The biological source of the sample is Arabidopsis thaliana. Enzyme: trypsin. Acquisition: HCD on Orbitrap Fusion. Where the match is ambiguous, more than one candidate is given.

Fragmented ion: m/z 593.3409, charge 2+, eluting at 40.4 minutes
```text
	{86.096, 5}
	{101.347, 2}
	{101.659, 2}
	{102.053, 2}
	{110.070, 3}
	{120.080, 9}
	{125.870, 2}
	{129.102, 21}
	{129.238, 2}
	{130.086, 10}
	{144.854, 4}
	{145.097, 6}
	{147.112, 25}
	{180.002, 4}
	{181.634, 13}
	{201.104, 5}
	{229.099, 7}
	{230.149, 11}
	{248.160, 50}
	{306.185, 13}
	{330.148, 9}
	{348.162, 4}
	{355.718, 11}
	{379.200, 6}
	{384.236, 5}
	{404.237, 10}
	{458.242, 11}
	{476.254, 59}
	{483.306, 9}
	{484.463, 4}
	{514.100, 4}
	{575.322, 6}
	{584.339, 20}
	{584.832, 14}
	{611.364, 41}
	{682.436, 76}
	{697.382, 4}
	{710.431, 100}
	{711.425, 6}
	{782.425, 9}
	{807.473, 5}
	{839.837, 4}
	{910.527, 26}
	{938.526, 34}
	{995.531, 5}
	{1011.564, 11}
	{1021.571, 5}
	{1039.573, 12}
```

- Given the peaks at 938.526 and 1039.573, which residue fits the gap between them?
  It works out to 101.047, which fits threonine (T) (residue mass 101.048).

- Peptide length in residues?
  Length: 10 residues.

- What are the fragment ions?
  86.10 (imm(L/I)), 129.10 (y1-18), 130.09 (y1-17), 147.11 (y1), 201.10 (internal-PM-28), 229.10 (internal-PM), 230.15 (y2-18), 248.16 (y2), 306.19 (b5(2+)), 330.15 (internal-PMT), 355.72 (b6(2+)), 379.20 (y3), 384.24 (b3), 458.24 (y4-18), 476.25 (y4), 483.31 (b4), 575.32 (y5), 584.34 (p-18(2+)), 584.83 (p-17(2+)), 611.36 (b5), 682.44 (a6), 710.43 (b6), 910.53 (a8), 938.53 (b8), 1011.56 (y9-18), 1021.57 (b9-18), 1039.57 (b9)

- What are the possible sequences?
  RNIVQVPMTK
P(correct): 99%

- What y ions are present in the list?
  y1, y2, y3, y4 and y5.

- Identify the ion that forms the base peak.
  m/z 710.431 is b6: the first 6 residues (RNIVQV), charge 1+.